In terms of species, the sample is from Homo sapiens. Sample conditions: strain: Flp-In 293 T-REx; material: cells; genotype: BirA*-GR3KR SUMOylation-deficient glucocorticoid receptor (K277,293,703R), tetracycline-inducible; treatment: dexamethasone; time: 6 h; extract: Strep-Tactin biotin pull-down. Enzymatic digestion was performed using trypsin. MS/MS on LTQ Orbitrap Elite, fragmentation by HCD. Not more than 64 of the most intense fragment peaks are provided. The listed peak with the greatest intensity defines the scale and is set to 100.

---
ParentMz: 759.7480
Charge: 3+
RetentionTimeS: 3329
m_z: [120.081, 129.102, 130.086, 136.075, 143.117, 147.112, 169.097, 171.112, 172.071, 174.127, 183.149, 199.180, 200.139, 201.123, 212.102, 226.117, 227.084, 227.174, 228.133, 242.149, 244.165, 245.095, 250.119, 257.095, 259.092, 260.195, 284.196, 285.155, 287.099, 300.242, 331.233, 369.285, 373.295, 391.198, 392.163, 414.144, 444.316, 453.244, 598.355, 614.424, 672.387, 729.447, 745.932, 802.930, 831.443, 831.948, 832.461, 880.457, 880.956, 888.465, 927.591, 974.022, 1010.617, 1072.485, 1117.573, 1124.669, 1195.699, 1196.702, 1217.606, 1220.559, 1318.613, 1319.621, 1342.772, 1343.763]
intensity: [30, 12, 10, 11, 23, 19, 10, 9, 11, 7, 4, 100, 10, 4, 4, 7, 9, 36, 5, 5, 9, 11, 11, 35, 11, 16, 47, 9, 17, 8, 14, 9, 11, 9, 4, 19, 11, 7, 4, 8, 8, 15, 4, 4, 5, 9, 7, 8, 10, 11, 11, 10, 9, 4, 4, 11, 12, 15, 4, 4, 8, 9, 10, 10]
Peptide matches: unidentified
Neutral mass: 2276.222 Da